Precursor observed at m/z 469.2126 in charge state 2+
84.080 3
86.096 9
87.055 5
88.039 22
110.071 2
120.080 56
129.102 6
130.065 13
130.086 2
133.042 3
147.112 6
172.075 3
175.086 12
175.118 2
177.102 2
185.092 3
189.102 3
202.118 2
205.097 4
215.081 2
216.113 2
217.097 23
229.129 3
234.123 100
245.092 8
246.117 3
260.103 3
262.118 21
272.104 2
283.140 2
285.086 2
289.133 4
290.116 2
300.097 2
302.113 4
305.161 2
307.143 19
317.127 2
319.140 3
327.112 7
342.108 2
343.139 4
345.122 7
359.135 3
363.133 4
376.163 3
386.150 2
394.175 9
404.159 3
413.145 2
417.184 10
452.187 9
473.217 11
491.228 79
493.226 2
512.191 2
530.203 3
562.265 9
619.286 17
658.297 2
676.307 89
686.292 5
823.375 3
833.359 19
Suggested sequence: NFGGAPSC(cam)K - almost certain, 99%
Mods: carbamidomethylation on C8; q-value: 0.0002; Measured neutral mass: 936.411 Da; Peptide ends: one end was not made by the enzyme; Order taken from the database: none
Assignments:
84.080 3 imm K-NH3
86.096 9 ?
87.055 5 a1
88.039 22 ?
110.071 2 ?
120.080 56 imm F
129.102 6 y1-H2O
130.065 13 ?
130.086 2 y1-NH3
133.042 3 imm C(cam)
147.112 6 y1
172.075 3 ?
175.086 12 ?
175.118 2 ?
177.102 2 FG-CO internal
185.092 3 PS internal
189.102 3 ?
202.118 2 ?
205.097 4 FG internal
215.081 2 ?
216.113 2 ?
217.097 23 ?
229.129 3 ?
234.123 100 a2
245.092 8 b2-NH3
246.117 3 y4²⁺
260.103 3 ?
262.118 21 b2
272.104 2 ?
283.140 2 GGAP internal
285.086 2 ?
289.133 4 y2-H2O
290.116 2 y2-NH3
300.097 2 ?
302.113 4 b3-NH3
305.161 2 ?
307.143 19 y2
317.127 2 ?
319.140 3 b3
327.112 7 PSC(cam)-H2O internal
342.108 2 ?
343.139 4 ?
345.122 7 PSC(cam) internal
359.135 3 b4-NH3
363.133 4 ?
376.163 3 b4
386.150 2 ?
394.175 9 y3
404.159 3 ?
413.145 2 ?
417.184 10 ?
452.187 9 ?
473.217 11 y4-H2O
491.228 79 y4
493.226 2 ?
512.191 2 ?
530.203 3 ?
562.265 9 y5
619.286 17 y6
658.297 2 y7-H2O
676.307 89 y7
686.292 5 ?
823.375 3 y8
833.359 19 ?

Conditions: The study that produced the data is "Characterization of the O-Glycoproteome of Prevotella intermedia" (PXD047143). Sample organism: Prevotella intermedia ATCC 25611 = DSM 20706. Sample details: strain: ATCC 25611. Digestion enzyme: trypsin. The data come from Orbitrap Fusion Lumos.